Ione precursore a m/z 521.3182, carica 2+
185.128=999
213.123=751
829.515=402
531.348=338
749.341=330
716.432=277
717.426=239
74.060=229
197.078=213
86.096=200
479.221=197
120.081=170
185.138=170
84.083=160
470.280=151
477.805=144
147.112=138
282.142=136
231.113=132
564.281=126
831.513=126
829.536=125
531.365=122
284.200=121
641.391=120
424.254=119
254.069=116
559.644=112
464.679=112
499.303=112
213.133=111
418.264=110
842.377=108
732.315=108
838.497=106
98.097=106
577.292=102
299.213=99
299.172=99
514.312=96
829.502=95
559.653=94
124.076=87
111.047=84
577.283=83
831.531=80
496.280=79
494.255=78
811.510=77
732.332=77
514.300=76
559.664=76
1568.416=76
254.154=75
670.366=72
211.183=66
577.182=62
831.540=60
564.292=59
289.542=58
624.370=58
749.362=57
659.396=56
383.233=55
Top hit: [+26.0157]-SVLGQLGITK, moderate, 70%
Observed mass: 1040.622 Da
Marked peaks: 147.112 [y1]; 418.264 [y4]; 531.348 [y5]; 659.396 [y6]; 716.432 [y7]; 829.515 [y8]; 213.123 [b2]; 383.233 [b4]; 624.370 [b6]; 641.391 [y6-H2O]; 811.510 [y8-H2O]; 494.255 [b5-NH3]; 185.128 [a2]; 299.172 [int LGQ]; 74.060 [immonium T]; 86.096 [immonium L/I]

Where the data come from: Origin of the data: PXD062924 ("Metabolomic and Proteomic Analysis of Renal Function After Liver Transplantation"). The analysed material came from Homo sapiens. The sample: run type: pooled QC; method: iterative MS/MS, 8 µl injection, HSA/immunoglobulin depleted. Proteins were cut into peptides with trypsin. For these spectra the fragmentation method was CID.